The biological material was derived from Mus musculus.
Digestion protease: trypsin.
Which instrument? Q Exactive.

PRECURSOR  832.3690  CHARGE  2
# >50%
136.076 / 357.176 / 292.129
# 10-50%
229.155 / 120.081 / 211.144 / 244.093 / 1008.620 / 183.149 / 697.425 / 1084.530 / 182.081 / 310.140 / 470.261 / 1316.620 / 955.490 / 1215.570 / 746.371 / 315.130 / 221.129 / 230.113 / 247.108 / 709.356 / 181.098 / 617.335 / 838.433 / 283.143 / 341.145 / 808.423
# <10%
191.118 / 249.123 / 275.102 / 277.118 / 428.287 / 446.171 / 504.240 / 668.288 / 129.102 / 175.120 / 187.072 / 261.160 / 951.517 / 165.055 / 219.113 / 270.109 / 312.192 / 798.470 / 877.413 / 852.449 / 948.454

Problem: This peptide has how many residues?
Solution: It has 13 residues.

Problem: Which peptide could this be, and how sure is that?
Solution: LDQLFEMADQYQY
Assignment confidence: almost certain, 99%
Not ruled out: nothing close

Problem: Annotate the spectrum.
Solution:
120.08 → Imm-F
136.08 → Imm-Y
182.08 → y_1
292.13 → y_2-H2O
310.14 → y_2
315.13 → int. ADQ
357.18 → b_3
446.17 → int. MADQ
470.26 → b_4
617.34 → b_5
746.37 → b_6
877.41 → b_7
948.45 → b_8

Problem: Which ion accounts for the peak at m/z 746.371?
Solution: m/z 746.371 is identified as b_6, representing the first 6 residues (LDQLFE), charge 1+.

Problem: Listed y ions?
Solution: y1 and y2.

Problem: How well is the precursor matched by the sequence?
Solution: A theoretical m/z of 832.3691 puts the error at -0.1 ppm.